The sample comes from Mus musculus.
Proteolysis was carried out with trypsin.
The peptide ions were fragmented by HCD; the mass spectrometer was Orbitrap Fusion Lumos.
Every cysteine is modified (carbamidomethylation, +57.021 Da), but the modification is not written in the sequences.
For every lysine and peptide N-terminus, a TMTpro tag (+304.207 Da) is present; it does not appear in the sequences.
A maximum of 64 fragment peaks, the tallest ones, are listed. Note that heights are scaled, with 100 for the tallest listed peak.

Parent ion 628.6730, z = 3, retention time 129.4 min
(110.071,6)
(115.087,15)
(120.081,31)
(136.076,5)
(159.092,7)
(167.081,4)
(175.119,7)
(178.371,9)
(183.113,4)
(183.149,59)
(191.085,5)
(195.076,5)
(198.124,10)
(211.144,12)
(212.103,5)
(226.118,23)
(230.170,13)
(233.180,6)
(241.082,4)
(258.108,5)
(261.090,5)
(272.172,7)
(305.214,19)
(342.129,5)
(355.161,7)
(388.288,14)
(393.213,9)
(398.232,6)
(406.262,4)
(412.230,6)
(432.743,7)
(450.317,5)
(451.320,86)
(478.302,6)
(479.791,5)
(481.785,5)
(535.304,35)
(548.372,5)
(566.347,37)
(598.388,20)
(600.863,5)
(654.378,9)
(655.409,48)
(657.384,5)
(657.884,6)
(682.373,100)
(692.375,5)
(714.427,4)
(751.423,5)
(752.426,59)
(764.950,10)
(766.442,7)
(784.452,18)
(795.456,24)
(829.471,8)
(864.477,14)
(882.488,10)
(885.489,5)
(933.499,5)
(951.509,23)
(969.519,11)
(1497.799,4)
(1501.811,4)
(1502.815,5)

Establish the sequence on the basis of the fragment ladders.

Neutral precursor mass: 1882.997 Da, from m/z 628.6730 at charge 3+.

y series | from C-terminus | start H2O + H+ (19.018):
y1 451.320: +432.302 = K(+304.21)
y2 598.388: +147.068 = F
y3 655.409: +57.021 = G
y4 784.452: +129.043 = E
Final y -> MH+: 1099.55 = a stretch of undetermined residues

b ions, from the N-terminus, starting at a proton (1.007):
b1 406.262: +405.255 = T with the terminal +304.21
b2 535.304: +129.042 = E
b3 682.373: +147.069 = F
b4 795.456: +113.083 = L/I
b5 882.488: +87.032 = S
b6 969.519: +87.031 = S

Between the cleavages of b 969.519 and y 784.452, by the precursor mass: 131.04 = M

The peptide in the match is TEFISSMEGFK, at 1883.000 Da by calculation. The masses do not tell L from I, so that choice is not read from the ladders.

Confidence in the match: confident, 99%
Explained peaks: immonium F at 120.081; int. ME at 261.090; intact tag at 305.214; b1 at 406.262; y1 at 451.320; b2 at 535.304; y2 at 598.388; a3 at 654.378; y3 at 655.409; b3 at 682.373; y4-H2O at 766.442; y4 at 784.452; b4 at 795.456; b5-H2O at 864.477; b5 at 882.488; b6-H2O at 951.509; b6 at 969.519